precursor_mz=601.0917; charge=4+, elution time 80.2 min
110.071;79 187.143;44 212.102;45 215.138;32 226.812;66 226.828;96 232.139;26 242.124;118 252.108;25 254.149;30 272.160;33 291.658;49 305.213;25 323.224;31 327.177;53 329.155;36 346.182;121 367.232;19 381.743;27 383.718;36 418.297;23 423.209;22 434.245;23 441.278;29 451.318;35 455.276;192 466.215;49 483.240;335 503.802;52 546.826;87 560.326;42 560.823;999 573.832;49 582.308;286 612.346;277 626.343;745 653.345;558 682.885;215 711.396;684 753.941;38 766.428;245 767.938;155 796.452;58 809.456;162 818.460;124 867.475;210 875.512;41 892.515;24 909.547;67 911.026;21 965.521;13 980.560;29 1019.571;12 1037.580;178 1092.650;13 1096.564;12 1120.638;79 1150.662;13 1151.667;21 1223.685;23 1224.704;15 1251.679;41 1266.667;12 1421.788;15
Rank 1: (tmtpro)-RSTIFPNMIGLTIAVHNGR [high, 99%]
Formula: C100[13C]7H178N30[15N]2O28S
Precursor mass error: -0.3 ppm
Intensity explained: 86%
Backbone bonds with an ion: 14 of 18
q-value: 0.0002
Measured neutral mass: 2400.338 Da
Residues the ladder does not order: R1-I4, G18-R19
Assignments:
y2	232.14
y3	346.18
y4	483.24
y4++	242.12
y5	582.31
y5++	291.66
y6	653.35
y6++	327.18
y7	766.43
y7++	383.72
y8	867.48
y8++	434.25
y9	980.56
y10	1037.58
y11	1150.66
b4++	381.74
b5	909.55
b5++	455.28
b6++	503.80
b7	1120.64
b7++	560.82
b8	1251.68
b8++	626.34
b9++	682.89
b10	1421.79
b10++	711.40
b11++	767.94
b12++	818.46
y3-NH3	329.16
y4-NH3	466.22
y10-H2O	1019.57
b5-NH3	892.52
b12-H2O++	809.46
a7	1092.65
a8	1223.69
internal-TI-CO	187.14
internal-PN	212.10
internal-TI	215.14
internal-HN	252.11
internal-GLT-H2O	254.15
internal-GLT	272.16
H immonium	110.07
tag ion	305.21

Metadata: The protein sample was treated with trypsin for digestion. The measurements were made on Orbitrap Fusion Lumos.